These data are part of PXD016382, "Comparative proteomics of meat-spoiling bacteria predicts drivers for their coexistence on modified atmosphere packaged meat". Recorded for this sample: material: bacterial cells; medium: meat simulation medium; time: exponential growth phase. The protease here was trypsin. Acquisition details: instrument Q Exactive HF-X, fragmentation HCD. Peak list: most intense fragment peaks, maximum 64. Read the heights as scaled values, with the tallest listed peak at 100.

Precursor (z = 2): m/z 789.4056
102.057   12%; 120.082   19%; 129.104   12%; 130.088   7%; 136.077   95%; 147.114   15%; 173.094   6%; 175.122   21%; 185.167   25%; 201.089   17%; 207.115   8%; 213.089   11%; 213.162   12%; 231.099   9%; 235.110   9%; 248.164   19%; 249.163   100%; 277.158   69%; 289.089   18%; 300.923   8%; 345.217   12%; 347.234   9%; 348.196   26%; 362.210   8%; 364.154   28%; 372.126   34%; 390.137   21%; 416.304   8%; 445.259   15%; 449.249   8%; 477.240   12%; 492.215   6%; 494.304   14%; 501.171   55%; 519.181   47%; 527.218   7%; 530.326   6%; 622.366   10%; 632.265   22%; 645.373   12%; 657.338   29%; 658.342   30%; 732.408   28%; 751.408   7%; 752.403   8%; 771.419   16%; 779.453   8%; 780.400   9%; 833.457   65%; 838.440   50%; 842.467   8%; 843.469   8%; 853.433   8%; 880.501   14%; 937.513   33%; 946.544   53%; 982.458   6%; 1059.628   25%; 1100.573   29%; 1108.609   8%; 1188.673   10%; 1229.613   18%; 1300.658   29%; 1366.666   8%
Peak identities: 175.12 = y1; 416.30 = y3; 645.37 = y5; 732.41 = y6; 833.46 = y7; 946.54 = y8; 1059.63 = y9; 1188.67 = y10; 289.09 = b2; 390.14 = b3; 519.18 = b4; 632.27 = b5; 372.13 = b3-H2O; 501.17 = b4-H2O; 780.40 = precursor-H2O(2+); 102.06 = immonium E
Hits:
- [Formyl]-METELLTSNDIKR (confidence 90%)
Chemical formula: C65H112N18O25S
Error: +12.7 ppm
Intensity explained: 32%
Bonds covered: 9 of 12
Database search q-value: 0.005
Protein match: Threonylcarbamoyl-AMP synthase (KII88_08925, A0AB35G1F5)
Location: 1-13
Protein's organism: Leuconostoc gelidum
Precursor neutral mass: 1576.797 Da
Another precursor seems to contribute: LYAEYVSEQFVTK (2+), giving 147.11 = y1; 248.16 = y2; 277.16 = b2; 347.23 = y3; 348.20 = b3; 477.24 = b4; 494.30 = y4; 622.37 = y5; 751.41 = y6; 838.44 = y7; 937.51 = y8; 1100.57 = y9; 1229.61 = y10; 1300.66 = y11